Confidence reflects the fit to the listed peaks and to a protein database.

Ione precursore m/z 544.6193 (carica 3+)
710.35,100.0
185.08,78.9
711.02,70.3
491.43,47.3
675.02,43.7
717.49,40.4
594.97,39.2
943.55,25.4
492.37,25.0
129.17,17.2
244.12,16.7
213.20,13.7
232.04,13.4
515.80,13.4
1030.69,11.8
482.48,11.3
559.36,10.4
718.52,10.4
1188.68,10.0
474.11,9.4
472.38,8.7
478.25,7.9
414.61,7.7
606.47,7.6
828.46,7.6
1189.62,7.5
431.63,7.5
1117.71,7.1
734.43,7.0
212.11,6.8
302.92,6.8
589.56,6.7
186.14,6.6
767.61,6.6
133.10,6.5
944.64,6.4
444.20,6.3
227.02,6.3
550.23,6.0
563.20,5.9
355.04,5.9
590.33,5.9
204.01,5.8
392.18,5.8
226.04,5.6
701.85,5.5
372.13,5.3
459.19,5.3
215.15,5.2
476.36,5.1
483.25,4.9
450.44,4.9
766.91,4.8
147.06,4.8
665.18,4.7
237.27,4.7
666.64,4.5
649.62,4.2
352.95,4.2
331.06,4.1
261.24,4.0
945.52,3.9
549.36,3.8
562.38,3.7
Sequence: VIAC(cam)ASSPEKLETAR
Estimated probability: 99%
Formula: C68H118N20O24S; Theoretical neutral mass: 1630.8349 Da; Mass error: +0.7 ppm; Precursor neutral mass: 1630.836 Da; Stretches of unproven order: P8-E9, K10-L11, E12-R15
Matched peaks: {"185.08": "a2", "213.20": "b2", "444.20": "b4", "472.38": "y8++", "474.11": "y13+++", "476.36": "y4", "515.80": "y9++", "559.36": "y10++", "594.97": "y11++", "675.02": "y12++", "710.35": "y13++", "717.49": "y6", "718.52": "y6 13C", "766.91": "y14++", "828.46": "y7-H2O", "943.55": "y8", "944.64": "y8 13C", "1030.69": "y9", "1117.71": "y10", "1188.68": "y11", "1189.62": "y11 13C"}

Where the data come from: Sample species: Methylorubrum extorquens PA1. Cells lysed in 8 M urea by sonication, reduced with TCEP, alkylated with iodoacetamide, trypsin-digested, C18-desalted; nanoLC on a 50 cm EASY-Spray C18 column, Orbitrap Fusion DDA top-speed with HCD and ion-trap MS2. Sample details: strain: PA1; material: bacterial cells. Digested with trypsin. The spectra come from Orbitrap Fusion, and fragmentation was by HCD. The fragment scans are low resolution (about ±0.5 m/z).